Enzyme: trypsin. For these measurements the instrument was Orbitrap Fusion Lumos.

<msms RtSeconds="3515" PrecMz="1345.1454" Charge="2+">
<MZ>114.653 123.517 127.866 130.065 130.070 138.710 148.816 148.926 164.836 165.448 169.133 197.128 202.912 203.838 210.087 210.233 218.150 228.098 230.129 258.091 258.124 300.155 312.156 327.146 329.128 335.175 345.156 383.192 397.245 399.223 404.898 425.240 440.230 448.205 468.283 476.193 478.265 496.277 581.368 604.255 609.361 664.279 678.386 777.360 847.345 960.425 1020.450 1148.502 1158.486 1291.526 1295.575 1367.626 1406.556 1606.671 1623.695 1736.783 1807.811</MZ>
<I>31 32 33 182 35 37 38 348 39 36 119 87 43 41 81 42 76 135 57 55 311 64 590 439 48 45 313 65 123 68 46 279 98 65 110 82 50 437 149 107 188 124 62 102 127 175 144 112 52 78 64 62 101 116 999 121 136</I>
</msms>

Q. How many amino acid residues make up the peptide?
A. Residue count: 24.

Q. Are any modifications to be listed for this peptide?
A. Yes, record carbamidomethylation on C12.

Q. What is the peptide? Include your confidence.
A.
- AWSIPVDIALPC[Carbamidomethyl]AFQNELSEDDAK - 0.99

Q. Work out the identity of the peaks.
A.
y2 218.150
y4 448.205
y6 664.279
y7 777.360
y9 1020.450
y10 1148.502
y11 1295.575
y14 1623.695
y15 1736.783
y16 1807.811
b2 258.124
b3 345.156
y14-NH3 1606.671
b3-H2O 327.146
b4-H2O 440.230
a2 230.129
internal PV-CO 169.133
internal PV 197.128
internal PC[Carbamidomethyl] 258.091
internal DIA 300.155
internal PVD 312.156
internal PC[Carbamidomethyl]A 329.128
internal SIPV 397.245
internal VDIA 399.223
internal IPVD 425.240
internal PC[Carbamidomethyl]AF 476.193
internal PVDIA 496.277
internal PC[Carbamidomethyl]AFQ 604.255
internal PVDIAL 609.361

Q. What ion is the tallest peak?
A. m/z 1623.695 is due to y14, that is, the last 14 residues (PCAFQNELSEDDAK), charge 1+.